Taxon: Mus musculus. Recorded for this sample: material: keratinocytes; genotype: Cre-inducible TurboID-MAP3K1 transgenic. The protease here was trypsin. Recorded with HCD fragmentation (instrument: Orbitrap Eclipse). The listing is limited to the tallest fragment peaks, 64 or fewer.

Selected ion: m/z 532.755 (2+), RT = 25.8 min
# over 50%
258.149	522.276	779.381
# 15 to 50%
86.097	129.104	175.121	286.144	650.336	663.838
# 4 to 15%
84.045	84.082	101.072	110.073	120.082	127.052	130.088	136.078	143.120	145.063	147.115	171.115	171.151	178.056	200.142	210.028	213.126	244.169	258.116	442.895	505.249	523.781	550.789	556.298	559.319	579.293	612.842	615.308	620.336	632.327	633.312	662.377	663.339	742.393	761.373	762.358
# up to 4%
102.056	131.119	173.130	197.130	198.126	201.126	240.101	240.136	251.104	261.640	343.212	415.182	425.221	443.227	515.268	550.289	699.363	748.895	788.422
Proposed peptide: D[Carbamidomethyl]LEQPSYR - 35%; else [Carbamidomethyl]-DLEQPSYR - 35%
Positional isomers that this scan does not fully resolve.
Measured neutral mass: 1063.495 Da
Peak identities for the first candidate:
  84.045 immonium E-H2O
  86.097 immonium L/I
  101.072 immonium Q
  102.056 immonium E
  136.078 immonium Y
  145.063 a1
  175.121 y1
  251.104 int SY
  258.149 a2
  261.640 y4^2
  286.144 b2
  425.221 y3
  505.249 y4-NH3
  522.276 y4
  632.327 y5-H2O
  633.312 y5-NH3
  650.336 y5
  761.373 y6-H2O
  762.358 y6-NH3
  779.381 y6